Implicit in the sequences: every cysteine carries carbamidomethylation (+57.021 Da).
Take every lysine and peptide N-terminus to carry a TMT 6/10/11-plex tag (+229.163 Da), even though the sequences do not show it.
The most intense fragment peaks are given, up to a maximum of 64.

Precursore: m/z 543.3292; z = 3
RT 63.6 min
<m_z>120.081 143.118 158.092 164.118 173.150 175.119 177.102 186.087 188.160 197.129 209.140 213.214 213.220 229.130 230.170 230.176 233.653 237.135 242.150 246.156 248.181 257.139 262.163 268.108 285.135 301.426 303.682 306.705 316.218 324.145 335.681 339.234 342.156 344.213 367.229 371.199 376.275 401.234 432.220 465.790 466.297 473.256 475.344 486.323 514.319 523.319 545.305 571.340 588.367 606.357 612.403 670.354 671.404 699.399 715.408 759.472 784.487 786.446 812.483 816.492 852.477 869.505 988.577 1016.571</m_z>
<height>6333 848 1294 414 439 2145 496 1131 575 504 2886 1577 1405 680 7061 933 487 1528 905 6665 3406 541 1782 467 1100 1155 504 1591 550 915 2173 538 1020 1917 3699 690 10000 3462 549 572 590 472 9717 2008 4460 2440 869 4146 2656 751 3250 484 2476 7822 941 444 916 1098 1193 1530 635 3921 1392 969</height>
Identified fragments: {"y1 +K": 376.275, "y2 +V": 475.344, "y3 +H": 612.403, "y3²⁺": 306.705, "y4 +F": 759.472, "y5 +G": 816.492, "b1 +N": 344.213, "b2 +G": 401.234, "b3 +L": 514.319, "b4 +G": 571.340, "b5 +Q": 699.399, "b6 +L": 812.483, "b7 +G": 869.505, "b8 +F": 1016.571, "b7-NH3": 852.477, "a1": 316.218, "a3": 486.323, "a5": 671.404, "a6": 784.487, "a8": 988.577, "int(GQ-CO)": 158.092, "int(GQ)": 186.087, "int(HV-CO)": 209.140, "int(HV)": 237.135, "int(QL)": 242.150, "int(FH-CO)": 257.139, "int(FH)": 285.135, "int(GFH)": 342.156, "imm(F)": 120.081, "whole tag": 230.170}
Call: NGLGQLGFHVK 99%
Mods: only the fixed ones; Monoisotopic mass: 1626.9612 Da; Precursor error: +2.8 ppm; Intensity explained: 66%; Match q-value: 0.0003; Organism: Mus musculus; Measured neutral mass: 1626.966 Da
Another precursor seems to contribute: HVGM[+15.9949]AVAGLLADAR, charge 3, m/z 542.64; its peaks: y1 175.119, y2 246.156, y4 432.220, b2 466.297, b3 523.319, y5 545.305, b4 670.354, y7 715.408, y8 786.446

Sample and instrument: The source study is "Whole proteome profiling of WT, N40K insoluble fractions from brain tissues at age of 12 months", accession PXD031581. Organism of origin: Mus musculus. The sample: run type: fraction series; material: hippocampus; time: 12 months of age; extract: RIPA-insoluble fraction (8 M urea, 2% SDS); tmt mix: wild type and N40K transgenic; fraction: 29. The proteins underwent trypsin digestion. Fragmentation by HCD; spectra measured on Q Exactive HF.